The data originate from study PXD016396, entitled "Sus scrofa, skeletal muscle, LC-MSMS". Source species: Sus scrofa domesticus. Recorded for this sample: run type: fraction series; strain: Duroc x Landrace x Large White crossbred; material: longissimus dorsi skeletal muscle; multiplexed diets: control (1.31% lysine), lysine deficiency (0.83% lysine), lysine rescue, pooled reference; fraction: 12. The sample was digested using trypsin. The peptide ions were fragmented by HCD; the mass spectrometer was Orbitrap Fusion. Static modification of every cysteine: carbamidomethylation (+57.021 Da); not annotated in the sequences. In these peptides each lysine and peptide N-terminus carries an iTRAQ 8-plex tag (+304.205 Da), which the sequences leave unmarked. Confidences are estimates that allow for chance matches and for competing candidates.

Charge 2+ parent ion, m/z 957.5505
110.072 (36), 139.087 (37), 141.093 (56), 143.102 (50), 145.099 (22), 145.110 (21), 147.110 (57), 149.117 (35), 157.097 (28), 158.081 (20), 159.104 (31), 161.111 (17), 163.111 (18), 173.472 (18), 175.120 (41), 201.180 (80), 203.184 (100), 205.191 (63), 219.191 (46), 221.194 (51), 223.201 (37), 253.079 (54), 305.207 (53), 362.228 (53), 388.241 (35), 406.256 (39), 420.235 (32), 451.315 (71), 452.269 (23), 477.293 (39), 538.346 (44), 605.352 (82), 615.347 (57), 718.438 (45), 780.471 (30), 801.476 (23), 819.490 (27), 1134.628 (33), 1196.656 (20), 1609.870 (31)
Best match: TAQLTLSDLESK
Conf.: very high, 99%
Mods: only the fixed ones | Formula: C69[13C]14H144N20[15N]2O28 | Monoisotopic mass: 1913.0931 Da | Mass error: -3.5 ppm | Share of listed intensity explained: 27% | Bonds covered: 8 of 11 | Observed mass: 1913.086 Da
Peak assignments:
605.352	b(3)
451.315	y(1)
718.438	b(4)
538.346	y(2)
406.256	b(1)
477.293	b(2)
1134.628	b(8)
780.471	y(4)
819.490	b(5)
801.476	b(5)-H2O
1196.656	y(8)